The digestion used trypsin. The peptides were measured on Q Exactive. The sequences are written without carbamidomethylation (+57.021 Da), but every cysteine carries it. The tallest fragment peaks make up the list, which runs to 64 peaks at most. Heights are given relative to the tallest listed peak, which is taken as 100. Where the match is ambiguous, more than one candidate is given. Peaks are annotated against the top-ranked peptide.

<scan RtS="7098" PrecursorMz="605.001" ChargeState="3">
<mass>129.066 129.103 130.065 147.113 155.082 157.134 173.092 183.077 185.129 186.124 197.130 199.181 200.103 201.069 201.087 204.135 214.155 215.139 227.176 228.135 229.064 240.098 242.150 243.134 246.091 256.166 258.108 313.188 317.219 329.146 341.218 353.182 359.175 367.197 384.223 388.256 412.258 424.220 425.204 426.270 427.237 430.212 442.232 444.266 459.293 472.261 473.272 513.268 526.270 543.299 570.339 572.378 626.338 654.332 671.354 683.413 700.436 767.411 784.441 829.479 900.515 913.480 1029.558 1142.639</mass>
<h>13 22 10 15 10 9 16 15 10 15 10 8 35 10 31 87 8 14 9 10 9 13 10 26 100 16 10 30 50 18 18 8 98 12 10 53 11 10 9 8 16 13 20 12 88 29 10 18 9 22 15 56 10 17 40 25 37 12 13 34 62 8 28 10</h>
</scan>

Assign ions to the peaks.
y1 147.113; y2 204.135; y3 317.219; y4 388.256; y5 459.293; y6 572.378; y7 700.436; y8 829.479; y9 900.515; y10 1029.558; y11 1142.639; b2 246.091; b3 359.175; b4 472.261; b5 543.299; b6 671.354; b7 784.441; b8 913.480; y1-H2O 129.103; y2-H2O 186.124; y7-NH3 683.413; b2-NH3 229.064; b5-NH3 526.270; b6-NH3 654.332; b7-NH3 767.411; a4 444.266; int IA-CO 157.134; int EA-CO 173.092; int EA-H2O 183.077; int IA 185.129; int LI-CO 199.181; int AQ 200.103; int EA 201.087; int QL-CO 214.155; int LE-CO 215.139; int LI 227.176; int NL 228.135; int EQ-H2O 240.098; int QL 242.150; int LE 243.134; int IAA 256.166; int EQ 258.108; int IAQ 313.188; int AEQ 329.146; int NLI 341.218; int QIAA 384.223; int NLIA 412.258; int LIAQ 426.270; int AQLE 442.232

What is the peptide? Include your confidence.
MNLIAQLEAEQIAALGK
Confidence: confident

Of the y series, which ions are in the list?
y1, y2, y3, y4, y5, y6, y7, y8, y9, y10 and y11.

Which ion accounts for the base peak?
That's b2 at m/z 246.091, in other words the first 2 residues (MN), charge 1+.

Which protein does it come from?
Large ribosomal subunit protein bL19 (rplS, A1B8V6), residues 1 to 17.

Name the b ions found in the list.
b2, b3, b4, b5, b6, b7 and b8.